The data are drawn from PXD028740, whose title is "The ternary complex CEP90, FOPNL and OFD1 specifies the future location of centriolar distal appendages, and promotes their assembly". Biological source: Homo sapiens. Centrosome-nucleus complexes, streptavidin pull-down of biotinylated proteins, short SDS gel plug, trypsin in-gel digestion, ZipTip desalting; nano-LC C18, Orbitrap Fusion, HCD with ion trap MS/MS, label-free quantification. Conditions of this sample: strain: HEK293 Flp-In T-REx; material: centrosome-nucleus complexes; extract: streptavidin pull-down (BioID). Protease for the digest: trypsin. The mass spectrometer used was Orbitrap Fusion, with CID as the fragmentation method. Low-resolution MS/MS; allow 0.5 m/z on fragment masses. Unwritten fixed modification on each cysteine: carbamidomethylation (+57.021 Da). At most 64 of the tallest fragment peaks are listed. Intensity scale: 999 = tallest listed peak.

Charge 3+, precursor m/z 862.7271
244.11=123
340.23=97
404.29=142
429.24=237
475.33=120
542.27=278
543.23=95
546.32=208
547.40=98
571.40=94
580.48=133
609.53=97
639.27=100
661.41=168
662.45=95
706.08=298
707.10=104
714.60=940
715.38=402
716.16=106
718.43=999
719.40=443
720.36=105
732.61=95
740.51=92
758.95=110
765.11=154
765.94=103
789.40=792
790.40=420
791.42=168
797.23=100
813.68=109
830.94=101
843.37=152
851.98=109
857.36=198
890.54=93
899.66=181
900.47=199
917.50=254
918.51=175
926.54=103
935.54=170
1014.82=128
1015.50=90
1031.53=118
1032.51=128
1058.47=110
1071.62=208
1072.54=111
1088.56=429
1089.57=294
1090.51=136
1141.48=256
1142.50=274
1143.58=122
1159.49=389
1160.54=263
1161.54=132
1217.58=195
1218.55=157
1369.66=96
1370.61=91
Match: NEGQLN(deam)GETNTPIEGNQAGDAAASAR - 70%; else NEGQLNGETN(deam)TPIEGNQAGDAAASAR - 25%
The site of the modification is ambiguous.
Taxon: Homo sapiens; Measured neutral mass: 2585.159 Da
Identified fragments (best match): b2 = 244.11, y4 = 404.29, b4 = 429.24, y5 = 475.33, b5 = 542.27, b5+i = 543.23, y6 = 546.32, y6+i = 547.40, y13²⁺ = 609.53, b6-H2O = 639.27, y7 = 661.41, y7+i = 662.45, y15²⁺ = 714.60, y8 = 718.43, y8+i = 719.40, y16²⁺ = 765.11, y9 = 789.40, y9+i = 790.40, b8 = 843.37, b17-H2O²⁺ = 890.54, b17²⁺ = 899.66, y10-NH3 = 900.47, y10 = 917.50, y10+i = 918.51, y11 = 1031.53, b10 = 1058.47, y12 = 1088.56, y12+i = 1089.57, b11-H2O = 1141.48, b11-NH3 = 1142.50, b11 = 1159.49, b11+i = 1160.54, y13 = 1217.58, y13+i = 1218.55, b13 = 1369.66, b13+i = 1370.61